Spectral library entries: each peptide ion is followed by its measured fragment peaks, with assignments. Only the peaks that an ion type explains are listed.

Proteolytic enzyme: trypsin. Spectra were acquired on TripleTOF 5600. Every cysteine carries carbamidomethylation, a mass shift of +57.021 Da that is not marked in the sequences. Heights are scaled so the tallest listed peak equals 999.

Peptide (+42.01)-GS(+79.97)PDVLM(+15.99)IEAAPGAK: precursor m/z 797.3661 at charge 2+
    moz:372.226 | I:999 | annotation:y4+
    moz:381.139 | I:359 | annotation:b4-H3PO4+
    moz:443.260 | I:243 | annotation:y5+
    moz:479.112 | I:62 | annotation:b4+
    moz:480.207 | I:278 | annotation:b5-H3PO4+
    moz:514.290 | I:62 | annotation:y6+
    moz:550.196 | I:93 | annotation:a5+
    moz:578.188 | I:201 | annotation:b5+
    moz:593.293 | I:109 | annotation:b6-H3PO4+
    moz:643.339 | I:217 | annotation:y7+
    moz:664.354 | I:155 | annotation:y13++
    moz:691.273 | I:106 | annotation:b6+
    moz:740.342 | I:161 | annotation:b7-H3PO4+
    moz:756.438 | I:109 | annotation:y8+
    moz:788.348 | I:77 | annotation:precursor-H2O++
    moz:838.309 | I:98 | annotation:b7+
    moz:839.465 | I:77 | annotation:y9-CH4SO+
    moz:853.423 | I:62 | annotation:b8-H3PO4+
    moz:903.472 | I:436 | annotation:y9+
    moz:951.382 | I:77 | annotation:b8+
    moz:1016.549 | I:376 | annotation:y10+
    moz:1053.488 | I:94 | annotation:b10-H3PO4+
    moz:1124.545 | I:62 | annotation:b11-H3PO4+
    moz:1151.462 | I:46 | annotation:b10+
    moz:1222.499 | I:99 | annotation:b11+
Match confidence: 0.99

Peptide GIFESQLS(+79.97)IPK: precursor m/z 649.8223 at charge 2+
    moz:120.081 | I:710 | annotation:immonium F
    moz:129.102 | I:126 | annotation:y1-H2O+
    moz:143.117 | I:457 | annotation:a2+
    moz:171.113 | I:95 | annotation:b2+
    moz:217.083 | I:79 | annotation:int(ES)
    moz:226.157 | I:126 | annotation:y2-H2O+
    moz:244.164 | I:960 | annotation:y2+
    moz:249.123 | I:252 | annotation:int(FE-CO)
    moz:277.120 | I:364 | annotation:int(FE)
    moz:300.165 | I:95 | annotation:b3-H2O+
    moz:318.185 | I:178 | annotation:b3+
    moz:357.252 | I:110 | annotation:y3+
    moz:426.274 | I:215 | annotation:y4-H3PO4+
    moz:447.226 | I:174 | annotation:b4+
    moz:515.786 | I:237 | annotation:y9-H3PO4++
    moz:524.241 | I:284 | annotation:y4+
    moz:539.357 | I:441 | annotation:y5-H3PO4+
    moz:637.326 | I:126 | annotation:y5+
    moz:662.325 | I:79 | annotation:b6+
    moz:754.443 | I:999 | annotation:y7-H3PO4+
    moz:775.393 | I:95 | annotation:b7+
    moz:844.430 | I:110 | annotation:b8-H3PO4+
    moz:852.425 | I:644 | annotation:y7+
    moz:883.492 | I:431 | annotation:y8-H3PO4+
    moz:957.499 | I:462 | annotation:b9-H3PO4+
    moz:963.460 | I:79 | annotation:y8-H2O+
    moz:1030.564 | I:636 | annotation:y9-H3PO4+
    moz:1055.468 | I:95 | annotation:b9+
    moz:1128.537 | I:637 | annotation:y9+
Match confidence: 0.99

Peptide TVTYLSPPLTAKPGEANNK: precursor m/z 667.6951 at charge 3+
    moz:129.102 | I:135 | annotation:y1-H2O+
    moz:136.074 | I:149 | annotation:immonium Y
    moz:173.129 | I:660 | annotation:a2+
    moz:183.151 | I:128 | annotation:int(PL-CO)
    moz:201.120 | I:419 | annotation:b2+
    moz:211.144 | I:99 | annotation:int(PL)
    moz:284.166 | I:220 | annotation:b3-H2O+
    moz:302.169 | I:178 | annotation:b3+
    moz:308.195 | I:107 | annotation:int(PPL)
    moz:375.204 | I:107 | annotation:y3+
    moz:447.222 | I:253 | annotation:b4-H2O+
    moz:465.236 | I:314 | annotation:b4+
    moz:480.281 | I:92 | annotation:int(PPLTA)
    moz:560.310 | I:150 | annotation:b5-H2O+
    moz:578.326 | I:178 | annotation:b5+
    moz:608.373 | I:264 | annotation:int(PPLTAK)
    moz:660.354 | I:128 | annotation:y13-NH3++
    moz:729.351 | I:871 | annotation:y7+
    moz:840.422 | I:85 | annotation:y8-NH3+
    moz:857.444 | I:149 | annotation:y8+
    moz:892.448 | I:64 | annotation:y17-NH3++
    moz:928.480 | I:218 | annotation:y9+
    moz:1012.513 | I:65 | annotation:y10-NH3+
    moz:1029.536 | I:256 | annotation:y10+
    moz:1142.614 | I:99 | annotation:y11+
    moz:1336.728 | I:999 | annotation:y13+
    moz:1423.745 | I:704 | annotation:y14+
    moz:1536.835 | I:420 | annotation:y15+
    moz:1699.906 | I:231 | annotation:y16+
    moz:1800.970 | I:412 | annotation:y17+
Match confidence: 0.99